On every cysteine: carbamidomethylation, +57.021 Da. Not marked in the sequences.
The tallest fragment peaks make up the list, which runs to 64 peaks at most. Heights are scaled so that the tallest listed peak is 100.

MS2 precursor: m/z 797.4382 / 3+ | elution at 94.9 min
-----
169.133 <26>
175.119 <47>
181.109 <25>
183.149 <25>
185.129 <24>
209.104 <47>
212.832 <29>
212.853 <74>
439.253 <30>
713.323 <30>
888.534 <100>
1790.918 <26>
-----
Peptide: HADEFLPLLDLHTPIVPAVHR (possible)
Ions assigned:
-----
169.133 <26> [unassigned]
175.119 <47> [y(1)]
181.109 <25> [a(2)]
183.149 <25> [unassigned]
185.129 <24> [unassigned]
209.104 <47> [b(2)]
212.832 <29> [unassigned]
212.853 <74> [unassigned]
439.253 <30> [int PLLD]
713.323 <30> [b(6)]
888.534 <100> [y(8)]
1790.918 <26> [unassigned]
-----

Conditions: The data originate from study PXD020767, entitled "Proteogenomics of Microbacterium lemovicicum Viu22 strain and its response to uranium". Sample: Microbacterium sp. LEw-1055. Shotgun proteomics of the bacterium Microbacterium lemovicicum Viu22 exposed to 10 µM uranyl nitrate versus an untreated control, sampled at 30 min, 4 h and 24 h. Proteins were identified against a database derived from the strain's complete genome. Recorded for this sample: strain: Viu22. Proteins were subjected to digestion with trypsin. Instrument = Q Exactive HF.